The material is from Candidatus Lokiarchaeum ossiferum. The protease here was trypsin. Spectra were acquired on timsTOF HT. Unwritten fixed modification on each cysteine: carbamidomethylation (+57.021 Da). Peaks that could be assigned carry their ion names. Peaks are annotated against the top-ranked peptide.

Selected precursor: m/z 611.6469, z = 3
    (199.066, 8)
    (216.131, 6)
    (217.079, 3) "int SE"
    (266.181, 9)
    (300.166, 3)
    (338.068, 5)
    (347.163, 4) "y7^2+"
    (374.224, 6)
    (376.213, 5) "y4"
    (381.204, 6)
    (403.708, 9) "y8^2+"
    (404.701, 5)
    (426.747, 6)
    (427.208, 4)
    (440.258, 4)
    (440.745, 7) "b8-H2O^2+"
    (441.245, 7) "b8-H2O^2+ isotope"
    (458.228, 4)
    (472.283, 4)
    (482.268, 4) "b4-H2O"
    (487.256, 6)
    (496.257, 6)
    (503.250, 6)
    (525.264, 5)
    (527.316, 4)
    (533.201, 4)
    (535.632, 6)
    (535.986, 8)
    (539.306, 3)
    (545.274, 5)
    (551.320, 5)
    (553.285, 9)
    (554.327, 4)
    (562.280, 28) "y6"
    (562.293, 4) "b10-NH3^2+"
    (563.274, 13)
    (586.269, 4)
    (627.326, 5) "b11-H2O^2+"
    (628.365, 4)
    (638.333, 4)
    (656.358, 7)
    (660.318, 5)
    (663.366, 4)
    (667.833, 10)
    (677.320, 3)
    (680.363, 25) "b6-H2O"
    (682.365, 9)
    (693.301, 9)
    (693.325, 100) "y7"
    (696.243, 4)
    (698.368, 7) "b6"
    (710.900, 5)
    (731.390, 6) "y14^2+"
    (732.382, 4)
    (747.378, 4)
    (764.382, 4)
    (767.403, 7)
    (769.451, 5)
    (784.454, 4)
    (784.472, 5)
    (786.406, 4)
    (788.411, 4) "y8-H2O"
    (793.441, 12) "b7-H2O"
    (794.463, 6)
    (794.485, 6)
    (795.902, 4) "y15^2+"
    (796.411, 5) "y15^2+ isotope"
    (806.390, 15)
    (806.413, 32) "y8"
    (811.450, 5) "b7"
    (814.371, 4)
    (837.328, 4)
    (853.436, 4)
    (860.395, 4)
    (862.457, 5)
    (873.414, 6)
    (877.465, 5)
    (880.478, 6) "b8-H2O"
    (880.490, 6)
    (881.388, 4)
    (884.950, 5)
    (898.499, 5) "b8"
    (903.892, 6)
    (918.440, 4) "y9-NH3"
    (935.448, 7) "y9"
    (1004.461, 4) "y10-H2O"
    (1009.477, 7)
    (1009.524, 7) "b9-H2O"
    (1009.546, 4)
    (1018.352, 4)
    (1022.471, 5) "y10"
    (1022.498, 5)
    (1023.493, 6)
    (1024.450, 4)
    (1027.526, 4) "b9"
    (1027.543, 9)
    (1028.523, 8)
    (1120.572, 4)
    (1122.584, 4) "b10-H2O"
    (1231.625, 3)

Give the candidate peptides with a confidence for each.
1) ELEKPTISEIMDATGAK (0.99)

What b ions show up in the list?
b6, b7, b8 and b9.